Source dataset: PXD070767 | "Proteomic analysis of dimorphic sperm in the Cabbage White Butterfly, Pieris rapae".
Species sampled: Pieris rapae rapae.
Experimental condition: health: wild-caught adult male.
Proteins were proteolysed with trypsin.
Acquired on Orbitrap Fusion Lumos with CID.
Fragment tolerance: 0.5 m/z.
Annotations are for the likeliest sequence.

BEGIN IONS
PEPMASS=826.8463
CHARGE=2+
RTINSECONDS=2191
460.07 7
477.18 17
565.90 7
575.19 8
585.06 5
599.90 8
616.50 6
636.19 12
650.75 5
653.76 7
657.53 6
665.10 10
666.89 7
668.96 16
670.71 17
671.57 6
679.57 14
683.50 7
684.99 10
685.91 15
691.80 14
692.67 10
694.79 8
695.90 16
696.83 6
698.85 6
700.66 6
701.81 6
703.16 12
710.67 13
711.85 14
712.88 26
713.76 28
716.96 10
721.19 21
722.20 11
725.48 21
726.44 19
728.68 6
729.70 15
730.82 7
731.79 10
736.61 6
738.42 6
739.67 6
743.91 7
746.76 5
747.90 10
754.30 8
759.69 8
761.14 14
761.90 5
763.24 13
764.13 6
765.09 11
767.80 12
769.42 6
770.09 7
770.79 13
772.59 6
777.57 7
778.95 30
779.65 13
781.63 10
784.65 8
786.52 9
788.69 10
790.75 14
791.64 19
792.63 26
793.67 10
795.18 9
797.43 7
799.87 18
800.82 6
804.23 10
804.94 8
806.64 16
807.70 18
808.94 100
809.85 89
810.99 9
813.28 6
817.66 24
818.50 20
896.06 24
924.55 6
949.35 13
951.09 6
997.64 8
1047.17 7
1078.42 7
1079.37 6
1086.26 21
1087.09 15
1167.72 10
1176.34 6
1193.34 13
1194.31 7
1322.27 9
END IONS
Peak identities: 477.18 is y4; 721.19 is y6; 949.35 is y8; 1078.42 is y9; 1193.34 is y10; 575.19 is b5; 722.20 is y6+i; 1079.37 is y9+i; 1194.31 is y10+i
Interpretation: TTQEN(deam)EDLDESTNR
How sure: fairly high
Chemical formula: C63H101N19O33
Precursor mass error: -1.7 ppm
Bonds covered: 5 of 13
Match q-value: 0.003
Order not fixed by the main ion series: T1-E4, D7-L8, D9-E10, S11-R14